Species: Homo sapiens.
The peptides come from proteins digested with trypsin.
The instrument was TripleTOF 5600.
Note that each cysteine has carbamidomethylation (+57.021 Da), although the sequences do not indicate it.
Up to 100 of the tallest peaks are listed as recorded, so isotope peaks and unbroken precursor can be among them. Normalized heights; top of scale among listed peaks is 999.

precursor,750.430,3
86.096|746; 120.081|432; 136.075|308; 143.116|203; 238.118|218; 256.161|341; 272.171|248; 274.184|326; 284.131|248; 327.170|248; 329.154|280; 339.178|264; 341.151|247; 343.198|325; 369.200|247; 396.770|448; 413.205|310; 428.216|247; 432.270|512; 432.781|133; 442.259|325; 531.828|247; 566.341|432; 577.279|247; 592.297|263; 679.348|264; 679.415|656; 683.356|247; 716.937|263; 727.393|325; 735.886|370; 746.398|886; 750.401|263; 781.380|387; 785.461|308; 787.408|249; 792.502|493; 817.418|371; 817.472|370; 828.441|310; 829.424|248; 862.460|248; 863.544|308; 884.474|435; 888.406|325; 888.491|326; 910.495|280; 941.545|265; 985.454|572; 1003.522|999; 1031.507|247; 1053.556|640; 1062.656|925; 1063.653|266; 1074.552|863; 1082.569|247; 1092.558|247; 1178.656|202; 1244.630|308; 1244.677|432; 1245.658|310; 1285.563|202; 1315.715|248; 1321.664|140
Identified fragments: 746.398 [y6], 888.491 [y8], 1003.522 [y9], 1074.552 [y10], 1244.630 [y12], 566.341 [b6], 679.415 [b7], 792.502 [b8], 863.544 [b9], 432.270 [b9^2+], 1062.656 [b12], 531.828 [b12^2+], 86.096 [imm. L/I], 1063.653 [b12 M+1]
Peptide call: LRAPGALLAAAGLADAATEIVER
Chance of being right: 90%
Formula: C98H169N29O31
Theoretical neutral mass: 2248.2539 Da
Matched intensity: 35%
Cleavages seen: 10 of 22
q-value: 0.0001
Protein match: Vacuolar protein sorting-associated protein 51 homolog (VPS51, Q9UID3)